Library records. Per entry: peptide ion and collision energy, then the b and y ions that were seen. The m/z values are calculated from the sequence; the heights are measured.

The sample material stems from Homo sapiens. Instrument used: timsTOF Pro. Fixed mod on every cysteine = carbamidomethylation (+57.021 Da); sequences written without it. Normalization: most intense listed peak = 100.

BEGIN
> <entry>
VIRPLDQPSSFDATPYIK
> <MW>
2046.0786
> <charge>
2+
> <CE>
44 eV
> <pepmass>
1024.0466
peak_mz | intensity | annotation
---: | ---: | ---:
369.261 | 35 | b3
466.314 | 5 | b4
520.313 | 100 | y4
579.398 | 15 | b5
621.361 | 22 | y5
692.398 | 23 | y6
694.425 | 87 | b6
807.425 | 5 | y7
822.483 | 35 | b7
954.493 | 18 | y8
1041.525 | 13 | y9
1093.600 | 10 | b10
1225.610 | 21 | y11
1240.668 | 27 | b11
1353.668 | 12 | y12
1355.695 | 5 | b12
1426.733 | 5 | b13
1527.780 | 27 | b14
END

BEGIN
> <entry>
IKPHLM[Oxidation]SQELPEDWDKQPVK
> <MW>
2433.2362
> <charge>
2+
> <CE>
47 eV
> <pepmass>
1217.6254
peak_mz | intensity | annotation
---: | ---: | ---:
343.234 | 100 | y3
471.293 | 25 | y4
599.388 | 25 | y5
714.414 | 74 | y6
951.508 | 11 | b8
1193.635 | 38 | b10
1241.616 | 35 | y10
END

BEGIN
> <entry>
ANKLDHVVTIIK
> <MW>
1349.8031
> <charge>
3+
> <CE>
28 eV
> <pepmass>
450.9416
peak_mz | intensity | annotation
---: | ---: | ---:
260.197 | 62 | y2
314.182 | 12 | b3
340.180 | 42 | b6++
373.281 | 36 | y3
389.714 | 36 | b7++
405.266 | 33 | y7++
427.266 | 40 | b4
439.248 | 59 | b8++
474.329 | 37 | y4
489.772 | 36 | b9++
519.321 | 23 | y9++
542.293 | 41 | b5
573.397 | 68 | y5
583.369 | 27 | y10++
672.465 | 22 | y6
679.352 | 100 | b6
778.421 | 25 | b7
809.524 | 24 | y7
877.489 | 19 | b8
924.551 | 37 | y8
978.537 | 14 | b9
1037.635 | 5 | y9
END

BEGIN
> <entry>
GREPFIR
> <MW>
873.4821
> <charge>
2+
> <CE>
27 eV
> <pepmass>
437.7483
peak_mz | intensity | annotation
---: | ---: | ---:
288.203 | 32 | y2
343.172 | 41 | b3
435.271 | 31 | y3
440.225 | 14 | b4
532.324 | 100 | y4
587.294 | 46 | b5
661.367 | 41 | y5
700.378 | 16 | b6
END

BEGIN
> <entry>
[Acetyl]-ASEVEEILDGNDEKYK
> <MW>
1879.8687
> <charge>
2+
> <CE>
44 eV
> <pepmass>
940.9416
peak_mz | intensity | annotation
---: | ---: | ---:
201.087 | 56 | b2
310.176 | 44 | y2
330.130 | 71 | b3
429.198 | 80 | b4
438.271 | 40 | y3
558.241 | 71 | b5
567.314 | 99 | y4
687.283 | 76 | b6
800.367 | 60 | b7
853.405 | 100 | y7
968.432 | 56 | y8
1081.516 | 34 | y9
1194.600 | 13 | y10
1323.643 | 60 | y11
1452.685 | 27 | y12
END

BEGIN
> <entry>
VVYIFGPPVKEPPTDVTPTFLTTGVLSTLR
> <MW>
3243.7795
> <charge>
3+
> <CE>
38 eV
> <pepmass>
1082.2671
peak_mz | intensity | annotation
---: | ---: | ---:
362.207 | 55 | b3
389.251 | 22 | y3
475.292 | 44 | b4
476.283 | 79 | y4
589.367 | 73 | y5
604.356 | 90 | y11++
622.360 | 100 | b5
679.381 | 24 | b6
688.435 | 16 | y6
703.406 | 87 | y13++
745.457 | 33 | y7
753.930 | 50 | y14++
820.440 | 48 | b15++
846.504 | 18 | y8
860.978 | 36 | y16++
869.974 | 41 | b16++
911.501 | 45 | y17++
920.498 | 49 | b17++
947.552 | 44 | y9
972.555 | 43 | b9
1008.554 | 48 | y19++
1019.548 | 33 | b19++
1060.636 | 68 | y10
1093.083 | 40 | b20++
1149.625 | 34 | b21++
1200.148 | 22 | b22++
1207.704 | 39 | y11
1229.693 | 38 | b11
1283.710 | 9 | y24++
1312.221 | 34 | y25++
1328.717 | 47 | b25++
1385.755 | 35 | y26++
1405.805 | 17 | y13
1639.873 | 8 | b15
END

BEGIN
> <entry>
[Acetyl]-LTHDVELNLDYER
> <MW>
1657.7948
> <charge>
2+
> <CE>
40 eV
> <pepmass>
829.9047
peak_mz | intensity | annotation
---: | ---: | ---:
257.150 | 64 | b2
394.208 | 40 | b3
467.225 | 100 | y3
509.235 | 43 | b4
582.252 | 67 | y4
608.304 | 67 | b5
695.336 | 62 | y5
737.346 | 26 | b6
809.379 | 97 | y6
850.430 | 45 | b7
922.463 | 25 | y7
964.473 | 43 | b8
1051.505 | 56 | y8
1150.574 | 41 | y9
1265.601 | 47 | y10
1402.660 | 21 | y11
END

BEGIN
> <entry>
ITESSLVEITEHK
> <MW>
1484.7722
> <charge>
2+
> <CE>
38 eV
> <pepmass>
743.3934
peak_mz | intensity | annotation
---: | ---: | ---:
284.172 | 73 | y2
344.182 | 47 | b3
413.214 | 40 | y3
431.214 | 40 | b4
514.262 | 82 | y4
518.246 | 8 | b5
627.346 | 53 | y5
631.330 | 44 | b6
730.398 | 17 | b7
756.389 | 91 | y6
855.457 | 100 | y7
859.441 | 43 | b8
968.541 | 73 | y8
1055.573 | 54 | y9
1142.605 | 49 | y10
1271.648 | 34 | y11
1372.695 | 84 | y12
END

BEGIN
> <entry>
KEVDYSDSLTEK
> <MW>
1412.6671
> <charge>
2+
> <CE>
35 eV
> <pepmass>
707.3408
peak_mz | intensity | annotation
---: | ---: | ---:
258.145 | 69 | b2
276.155 | 34 | y2
357.213 | 41 | b3
377.203 | 46 | y3
472.240 | 73 | b4
490.287 | 29 | y4
577.319 | 100 | y5
635.304 | 47 | b5
692.346 | 49 | y6
722.336 | 29 | b6
779.378 | 42 | y7
837.362 | 8 | b7
924.395 | 37 | b8
942.441 | 76 | y8
1037.479 | 18 | b9
1057.468 | 71 | y9
1138.526 | 8 | b10
1156.537 | 33 | y10
1267.569 | 17 | b11
1285.579 | 33 | y11
END

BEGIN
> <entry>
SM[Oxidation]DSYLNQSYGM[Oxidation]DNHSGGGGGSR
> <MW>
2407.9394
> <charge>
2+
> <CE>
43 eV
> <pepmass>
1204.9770
peak_mz | intensity | annotation
---: | ---: | ---:
547.258 | 17 | y7
634.290 | 5 | y8
713.281 | 8 | b6
885.392 | 15 | y10
1000.419 | 5 | y11
1204.476 | 16 | y13
1205.478 | 100 | b10
END